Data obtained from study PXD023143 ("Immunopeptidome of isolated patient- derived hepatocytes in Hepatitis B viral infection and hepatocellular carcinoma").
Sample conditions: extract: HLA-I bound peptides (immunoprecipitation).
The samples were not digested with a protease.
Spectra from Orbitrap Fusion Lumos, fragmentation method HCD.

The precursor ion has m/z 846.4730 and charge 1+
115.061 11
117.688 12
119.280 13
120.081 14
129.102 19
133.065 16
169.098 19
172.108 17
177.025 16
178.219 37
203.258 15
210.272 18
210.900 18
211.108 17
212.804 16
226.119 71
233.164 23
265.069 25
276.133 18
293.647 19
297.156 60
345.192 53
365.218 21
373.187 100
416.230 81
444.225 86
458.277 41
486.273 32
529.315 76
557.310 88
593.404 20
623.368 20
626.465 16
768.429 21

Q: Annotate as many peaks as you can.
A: b2 +AP 169.098, b3 +G 226.119, b4 +A 297.156, b5 +F 444.225, b6 +I 557.310, a5 416.230, a6 529.315, GAF internal 276.133, PGAF internal 373.187, PGAFI internal 486.273, imm. F 120.081

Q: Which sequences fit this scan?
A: APGAFIASL
Certainty: strong, 95%

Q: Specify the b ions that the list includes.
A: b2, b3, b4, b5 and b6.

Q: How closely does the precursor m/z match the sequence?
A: Theoretical m/z 846.4720; mass error +1.2 ppm.

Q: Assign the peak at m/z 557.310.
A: It is b6 at m/z 557.310: the first 6 residues (APGAFI), charge 1+.

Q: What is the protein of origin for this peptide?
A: Cap-specific mRNA (nucleoside-2'-O-)-methyltransferase 2 (CMTR2, Q8IYT2), residues 146 to 154.